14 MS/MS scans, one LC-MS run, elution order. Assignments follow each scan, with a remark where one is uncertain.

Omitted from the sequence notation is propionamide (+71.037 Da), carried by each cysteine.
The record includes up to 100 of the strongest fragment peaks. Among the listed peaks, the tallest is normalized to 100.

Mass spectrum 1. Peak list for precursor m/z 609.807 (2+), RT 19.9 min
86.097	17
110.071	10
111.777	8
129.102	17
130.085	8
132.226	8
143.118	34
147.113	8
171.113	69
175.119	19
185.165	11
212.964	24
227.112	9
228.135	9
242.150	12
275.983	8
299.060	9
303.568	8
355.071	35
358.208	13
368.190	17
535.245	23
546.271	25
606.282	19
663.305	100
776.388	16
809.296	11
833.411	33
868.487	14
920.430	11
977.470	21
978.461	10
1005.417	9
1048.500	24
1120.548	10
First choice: VAAGSGLGASGTDR - 99%
Modified residues: none
Calculated mass: 1217.6000 Da
Matched intensity: 61%
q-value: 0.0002
Source protein: NADH dehydrogenase (ubiquinone) complex I, assembly factor 6 (NDUFAF6, A7YVD7)
Peak assignments:
86.097 → immonium L/I
143.118 → a2+
171.113 → b2+
175.119 → y1+
228.135 → int GLG
242.150 → b3+
368.190 → b5-H2O+
535.245 → y5+
606.282 → y6+
663.305 → y7+
776.388 → y8+
833.411 → y9+
977.470 → y11+
1048.500 → y12+

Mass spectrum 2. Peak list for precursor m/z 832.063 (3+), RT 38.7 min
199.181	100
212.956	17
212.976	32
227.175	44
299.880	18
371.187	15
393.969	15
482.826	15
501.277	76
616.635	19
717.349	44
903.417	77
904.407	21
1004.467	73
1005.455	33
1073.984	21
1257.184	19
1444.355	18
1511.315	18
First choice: QELLQEFESEMQKREHEFR isolated at M+1 - 55%
Peak assignments:
371.187 → b3+
1005.455 → y15++

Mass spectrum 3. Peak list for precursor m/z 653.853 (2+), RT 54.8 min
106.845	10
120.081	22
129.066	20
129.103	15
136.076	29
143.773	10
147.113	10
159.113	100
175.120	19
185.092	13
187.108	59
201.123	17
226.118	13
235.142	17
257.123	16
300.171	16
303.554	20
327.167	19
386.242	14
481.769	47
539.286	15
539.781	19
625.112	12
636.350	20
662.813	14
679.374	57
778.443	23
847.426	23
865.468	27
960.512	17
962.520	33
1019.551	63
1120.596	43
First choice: SVTGPSVYELVR - 99%
Modified residues: none
Calculated mass: 1305.6929 Da
Matched intensity: 64%
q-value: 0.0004
Source protein: Glutamine amidotransferase-like class 1 domain-containing protein 1 (GATD1, Q29RZ1)
Peak assignments:
136.076 → immonium Y
159.113 → a2+
175.120 → y1+
185.092 → int PS
187.108 → b2+
201.123 → int VT
327.167 → b4-H2O+
481.769 → y8++
679.374 → y5+
778.443 → y6+
865.468 → y7+
962.520 → y8+
1019.551 → y9+
1120.596 → y10+

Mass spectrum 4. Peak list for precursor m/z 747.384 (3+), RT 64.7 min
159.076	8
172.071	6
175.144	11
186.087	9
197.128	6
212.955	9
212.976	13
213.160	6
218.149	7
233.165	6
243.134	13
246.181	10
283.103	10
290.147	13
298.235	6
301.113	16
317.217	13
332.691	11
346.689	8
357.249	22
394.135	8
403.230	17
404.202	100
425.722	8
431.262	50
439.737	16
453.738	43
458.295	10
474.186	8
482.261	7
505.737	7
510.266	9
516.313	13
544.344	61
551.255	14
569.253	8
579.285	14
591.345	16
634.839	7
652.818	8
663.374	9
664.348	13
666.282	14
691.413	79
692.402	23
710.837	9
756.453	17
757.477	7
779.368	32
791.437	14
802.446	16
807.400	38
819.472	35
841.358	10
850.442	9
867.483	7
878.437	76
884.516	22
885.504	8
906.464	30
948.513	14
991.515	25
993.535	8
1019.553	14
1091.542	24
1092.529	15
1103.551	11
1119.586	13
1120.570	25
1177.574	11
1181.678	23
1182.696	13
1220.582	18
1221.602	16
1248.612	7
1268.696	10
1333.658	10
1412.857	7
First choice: SLGIDYGLSLPLGEEYEQ(+0.98)KK - 20%; else GSSYREGLTPVLSLLTECSR isolated at M+1 - 15%
Peak assignments (top candidate):
404.202 → y6-H2O++
807.400 → y6-H2O+
906.464 → b9+
1019.553 → b10+
1120.570 → parent++
1221.602 → y10+
1268.696 → b13-H2O+

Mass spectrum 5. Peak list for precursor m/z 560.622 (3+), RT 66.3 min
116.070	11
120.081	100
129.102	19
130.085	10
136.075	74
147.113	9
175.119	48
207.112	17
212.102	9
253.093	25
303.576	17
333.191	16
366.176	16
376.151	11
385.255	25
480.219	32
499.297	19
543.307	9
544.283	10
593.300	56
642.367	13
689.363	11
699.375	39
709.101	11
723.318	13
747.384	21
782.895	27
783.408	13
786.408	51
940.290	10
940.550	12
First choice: DHINLPGFSGE(+14.02)NPLR - 90%
Modified residues: methylation on E11
Calculated mass: 1678.8427 Da
Matched intensity: 60%
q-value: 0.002
Peak assignments:
120.081 → immonium F
175.119 → y1+
212.102 → int NP
253.093 → b2+
366.176 → b3+
385.255 → y3+
480.219 → b4+
499.297 → y4+
544.283 → y10++
593.300 → b5+
699.375 → y6+
747.384 → b7+
786.408 → y7+

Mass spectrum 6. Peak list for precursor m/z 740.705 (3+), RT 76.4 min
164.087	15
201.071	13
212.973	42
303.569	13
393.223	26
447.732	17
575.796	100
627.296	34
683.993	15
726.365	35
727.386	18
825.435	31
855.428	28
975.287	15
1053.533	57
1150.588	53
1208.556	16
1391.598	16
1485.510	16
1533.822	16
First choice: unknown

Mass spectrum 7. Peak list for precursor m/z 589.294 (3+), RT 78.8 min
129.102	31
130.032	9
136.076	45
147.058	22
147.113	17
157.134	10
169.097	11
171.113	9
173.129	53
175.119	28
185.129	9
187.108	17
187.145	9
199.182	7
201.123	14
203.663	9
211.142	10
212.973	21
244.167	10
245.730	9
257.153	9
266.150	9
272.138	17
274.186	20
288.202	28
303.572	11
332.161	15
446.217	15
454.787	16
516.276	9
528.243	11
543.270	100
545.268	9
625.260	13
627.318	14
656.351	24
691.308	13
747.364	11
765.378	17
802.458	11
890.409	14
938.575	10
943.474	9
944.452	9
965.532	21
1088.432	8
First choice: FTNFDPVCLLPPCR isolated at M+2 - 90%
Modified residues: only the fixed ones
Calculated mass: 1762.8535 Da
Matched intensity: 26%
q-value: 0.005
Source protein: Carbonic anhydrase (CA13, F1MIP9)
Peak assignments:
175.119 → y1+
272.138 → y4++
446.217 → y3+
543.270 → y4+
625.260 → b5+
656.351 → y5+
943.474 → y7+

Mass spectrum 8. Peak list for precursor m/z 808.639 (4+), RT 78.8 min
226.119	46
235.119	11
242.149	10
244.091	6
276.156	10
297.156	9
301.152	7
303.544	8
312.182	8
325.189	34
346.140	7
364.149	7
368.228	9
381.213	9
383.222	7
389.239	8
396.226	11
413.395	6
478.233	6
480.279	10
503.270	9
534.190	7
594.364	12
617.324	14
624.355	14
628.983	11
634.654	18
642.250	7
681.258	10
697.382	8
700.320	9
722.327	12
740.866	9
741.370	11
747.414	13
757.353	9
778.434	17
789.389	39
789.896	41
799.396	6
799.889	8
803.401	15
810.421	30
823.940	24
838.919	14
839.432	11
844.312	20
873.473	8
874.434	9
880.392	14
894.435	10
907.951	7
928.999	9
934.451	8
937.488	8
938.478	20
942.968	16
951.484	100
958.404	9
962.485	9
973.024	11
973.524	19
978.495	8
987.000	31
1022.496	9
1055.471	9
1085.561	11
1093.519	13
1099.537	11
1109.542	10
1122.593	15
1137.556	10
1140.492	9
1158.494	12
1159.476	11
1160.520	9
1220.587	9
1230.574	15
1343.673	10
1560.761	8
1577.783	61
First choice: AMDDTFYLSNVAPQVPHLNQNAWNNLEK isolated at M+2 - 65%; else AMDDTFYLSN(+0.98)VAPQVPHLNQNAWNNLEK isolated at M+1 - 35%
The extra dalton could be deamidation or an isotope peak.
Source protein: Endonuclease G, mitochondrial (ENDOG, P38447)
Peak assignments (top candidate):
276.156 → y2+
297.156 → int APQ
301.152 → int SNV
325.189 → int PQV
346.140 → int DTF-H2O
364.149 → int DTF
389.239 → y3+
396.226 → int VAPQ
534.190 → b5+
617.324 → y5+
634.654 → y16+++
681.258 → b6+
740.866 → y12++
741.370 → y12++ 13C
789.389 → y13++
789.896 → y13++ 13C
803.401 → y6+
838.919 → y14++
844.312 → b7+
874.434 → y7+
894.435 → y15-NH3++
942.968 → y16-NH3++
951.484 → y16++
978.495 → y17-NH3++
987.000 → y17++
1099.537 → y9-NH3+
1158.494 → b10+
1230.574 → y10+
1343.673 → y11+
1560.761 → y13-NH3+
1577.783 → y13+

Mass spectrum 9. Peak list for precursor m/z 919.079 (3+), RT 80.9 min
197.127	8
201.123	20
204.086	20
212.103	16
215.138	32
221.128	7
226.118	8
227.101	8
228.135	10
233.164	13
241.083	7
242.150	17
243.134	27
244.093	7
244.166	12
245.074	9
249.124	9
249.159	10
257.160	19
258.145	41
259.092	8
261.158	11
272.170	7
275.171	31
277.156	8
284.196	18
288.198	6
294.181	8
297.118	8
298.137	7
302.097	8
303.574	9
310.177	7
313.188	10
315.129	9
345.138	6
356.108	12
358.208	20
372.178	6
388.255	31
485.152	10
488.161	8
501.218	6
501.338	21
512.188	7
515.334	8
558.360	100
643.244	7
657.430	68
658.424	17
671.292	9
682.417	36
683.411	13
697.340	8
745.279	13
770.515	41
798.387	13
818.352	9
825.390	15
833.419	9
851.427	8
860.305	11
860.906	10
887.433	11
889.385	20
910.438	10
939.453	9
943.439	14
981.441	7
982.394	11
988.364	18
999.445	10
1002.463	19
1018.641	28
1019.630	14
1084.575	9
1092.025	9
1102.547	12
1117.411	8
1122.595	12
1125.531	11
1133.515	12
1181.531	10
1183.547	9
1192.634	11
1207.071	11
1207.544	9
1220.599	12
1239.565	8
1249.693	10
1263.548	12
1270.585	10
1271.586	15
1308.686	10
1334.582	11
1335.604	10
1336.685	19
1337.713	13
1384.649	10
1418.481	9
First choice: LEEEDEDQEDGESGCTFLVGLIQK isolated at M+1 - 98%
Modified residues: only the fixed ones
Calculated mass: 2753.2226 Da
Matched intensity: 39%
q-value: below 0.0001
Source protein: Calpain-2 catalytic subunit (CAPN2, Q27971)
Peak assignments:
215.138 → a2+
243.134 → b2+
257.160 → y2-H2O+
258.145 → y2-NH3+
275.171 → y2+
284.196 → int GLI
302.097 → int EDG
372.178 → b3+
388.255 → y3+
488.161 → int DEDQ
501.218 → b4+
501.338 → y4+
558.360 → y5+
657.430 → y6+
745.279 → b6+
770.515 → y7+
860.305 → b7+
939.453 → y17-NH3++
988.364 → b8+
1018.641 → y9+
1117.411 → b9+
1249.693 → y11+

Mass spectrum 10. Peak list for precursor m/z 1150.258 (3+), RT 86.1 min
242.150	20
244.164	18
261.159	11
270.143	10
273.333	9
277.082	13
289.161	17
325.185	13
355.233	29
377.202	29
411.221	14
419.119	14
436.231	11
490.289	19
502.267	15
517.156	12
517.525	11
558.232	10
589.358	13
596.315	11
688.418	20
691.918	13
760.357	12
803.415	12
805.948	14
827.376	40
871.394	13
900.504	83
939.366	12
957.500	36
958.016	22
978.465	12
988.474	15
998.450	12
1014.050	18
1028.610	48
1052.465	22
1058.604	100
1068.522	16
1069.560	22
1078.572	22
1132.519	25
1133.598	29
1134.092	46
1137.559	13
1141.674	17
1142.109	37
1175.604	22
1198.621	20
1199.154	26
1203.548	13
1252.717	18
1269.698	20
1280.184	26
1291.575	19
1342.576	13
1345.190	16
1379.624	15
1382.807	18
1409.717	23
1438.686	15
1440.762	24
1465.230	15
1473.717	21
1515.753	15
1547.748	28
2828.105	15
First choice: ILQM(+15.99)EEEYIQQ(+0.98)LCEDIIQLKPDVVITEK - 55%; else ILQM(+15.99)EEEYIQQLCEDIIQLKPDVVITEK isolated at M+1 - 30%; else ILQM(+15.99)EEEYIQ(+0.98)QLCEDIIQLKPDVVITEK - 5%
Source protein: T-complex protein 1 subunit gamma (CCT3, Q3T0K2)
Peak assignments (top candidate):
242.150 → int LQ
277.082 → int M(+15.99)E
355.233 → b3+
377.202 → y3+
411.221 → int PDVV
419.119 → int CED
490.289 → y4+
502.267 → b4+
589.358 → y5+
688.418 → y6+
691.918 → y12++
760.357 → b6+
871.394 → b7-H2O+
900.504 → y8+
957.500 → y16++
1014.050 → y17++
1028.610 → y9+
1052.465 → b8+
1069.560 → y18-H2O++
1078.572 → y18++
1133.598 → y19-H2O++
1134.092 → y19-NH3++
1141.674 → y10+
1199.154 → y20++
1252.717 → y11-NH3+
1345.190 → y22++
1382.807 → y12+
1409.717 → y23++
1465.230 → y24-H2O++
1515.753 → y25-CH4SO++
1547.748 → y25++

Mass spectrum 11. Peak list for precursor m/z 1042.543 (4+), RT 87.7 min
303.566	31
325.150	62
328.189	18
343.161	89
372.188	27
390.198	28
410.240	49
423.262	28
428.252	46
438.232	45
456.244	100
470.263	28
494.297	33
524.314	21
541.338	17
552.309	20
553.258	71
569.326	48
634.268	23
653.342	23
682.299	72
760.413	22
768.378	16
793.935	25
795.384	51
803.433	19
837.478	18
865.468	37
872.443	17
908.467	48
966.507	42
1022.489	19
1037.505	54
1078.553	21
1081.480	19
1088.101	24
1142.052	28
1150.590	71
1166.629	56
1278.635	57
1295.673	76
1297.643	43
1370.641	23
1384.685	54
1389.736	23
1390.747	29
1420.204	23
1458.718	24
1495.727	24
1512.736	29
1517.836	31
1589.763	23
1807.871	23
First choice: EVNLLPENLLNRPSVGLVQSWYMQSFLELLEYENK isolated at M+2 - 80%
Peak assignments:
325.150 → b3-H2O+
343.161 → b3+
372.188 → y3-H2O+
390.198 → y3+
438.232 → b4-H2O+
456.244 → b4+
552.309 → b5-NH3+
553.258 → y4+
569.326 → b5+
682.299 → y5+
795.384 → y6+
908.467 → y7+
1037.505 → y8+
1150.590 → y9+
1297.643 → y10+
1384.685 → y11+
1458.718 → y24++
1495.727 → y12-NH3+
1512.736 → y12+

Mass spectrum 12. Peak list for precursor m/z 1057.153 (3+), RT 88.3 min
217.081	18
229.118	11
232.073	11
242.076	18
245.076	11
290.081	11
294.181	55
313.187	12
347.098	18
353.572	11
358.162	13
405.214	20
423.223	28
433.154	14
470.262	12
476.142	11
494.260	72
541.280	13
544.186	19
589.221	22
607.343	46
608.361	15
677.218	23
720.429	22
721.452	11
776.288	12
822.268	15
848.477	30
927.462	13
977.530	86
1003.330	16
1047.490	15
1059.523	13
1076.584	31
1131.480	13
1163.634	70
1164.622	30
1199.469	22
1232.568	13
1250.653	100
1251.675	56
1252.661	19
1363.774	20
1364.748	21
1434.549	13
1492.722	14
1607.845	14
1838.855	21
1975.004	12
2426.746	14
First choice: SEDTEDYYTLLGCDELSSVEQILAEFK isolated at M+1 - 99%
Modified residues: only the fixed ones
Calculated mass: 3167.4380 Da
Matched intensity: 69%
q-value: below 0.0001
Source protein: DnaJ homolog subfamily C member 12 (DNAJC12, Q9N287)
Peak assignments:
217.081 → b2+
229.118 → int VE
232.073 → int GC
245.076 → int ED
290.081 → int CD
294.181 → y2+
347.098 → int GCD
358.162 → int DEL
405.214 → y3-H2O+
423.223 → y3+
433.154 → b4+
470.262 → int VEQI
476.142 → int GCDE
494.260 → y4+
544.186 → b5-H2O+
607.343 → y5+
677.218 → b6+
720.429 → y6+
822.268 → b7-H2O+
848.477 → y7+
977.530 → y8+
1076.584 → y9+
1163.634 → y10+
1199.469 → b10-H2O+
1250.653 → y11+
1363.774 → y12+
1607.845 → y14+
1838.855 → y16+

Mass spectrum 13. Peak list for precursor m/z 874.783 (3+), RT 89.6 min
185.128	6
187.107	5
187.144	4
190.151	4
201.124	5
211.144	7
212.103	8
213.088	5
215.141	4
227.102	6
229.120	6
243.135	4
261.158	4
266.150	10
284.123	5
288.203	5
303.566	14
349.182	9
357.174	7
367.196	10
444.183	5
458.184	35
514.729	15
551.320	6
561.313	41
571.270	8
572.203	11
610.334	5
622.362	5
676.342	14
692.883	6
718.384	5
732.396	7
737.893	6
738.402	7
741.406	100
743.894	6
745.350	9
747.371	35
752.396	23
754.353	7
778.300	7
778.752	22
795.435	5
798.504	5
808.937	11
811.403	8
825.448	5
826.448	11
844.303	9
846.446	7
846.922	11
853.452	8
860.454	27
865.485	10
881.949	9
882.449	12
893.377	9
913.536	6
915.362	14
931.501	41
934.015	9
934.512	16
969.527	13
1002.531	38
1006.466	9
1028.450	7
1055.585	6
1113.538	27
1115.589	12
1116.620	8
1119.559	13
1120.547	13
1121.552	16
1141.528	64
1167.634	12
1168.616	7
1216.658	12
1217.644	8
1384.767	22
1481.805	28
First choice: not identified

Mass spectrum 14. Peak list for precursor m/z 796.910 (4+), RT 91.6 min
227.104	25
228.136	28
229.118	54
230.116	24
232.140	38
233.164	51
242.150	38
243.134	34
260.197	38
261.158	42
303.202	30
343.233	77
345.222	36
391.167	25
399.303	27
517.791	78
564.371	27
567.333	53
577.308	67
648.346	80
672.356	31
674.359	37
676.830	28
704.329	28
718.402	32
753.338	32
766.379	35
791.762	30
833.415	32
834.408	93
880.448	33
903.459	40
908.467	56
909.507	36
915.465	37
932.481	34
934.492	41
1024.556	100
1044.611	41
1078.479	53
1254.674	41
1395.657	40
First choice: LFAEAAAVLQGFQTQVLGFIDEGEATMLGR isolated at M+2 - 80%
Peak assignments:
232.140 → y2+
233.164 → a2+
242.150 → int AAV
261.158 → b2+
345.222 → y3+
577.308 → y5+
648.346 → y6+
674.359 → b7+
834.408 → y8+
1078.479 → y10+
1395.657 → y13+

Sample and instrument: The sample under study is from Bos taurus. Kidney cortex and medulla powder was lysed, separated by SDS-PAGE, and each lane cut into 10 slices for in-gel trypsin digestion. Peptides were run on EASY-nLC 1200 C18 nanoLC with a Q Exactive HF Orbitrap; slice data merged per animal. Sample details: strain: German Holstein; material: kidney cortex and medulla; medium: total mixed ration, 15% crude protein. Peptides were produced with trypsin as the protease. The mass spectrometer was Q Exactive HF.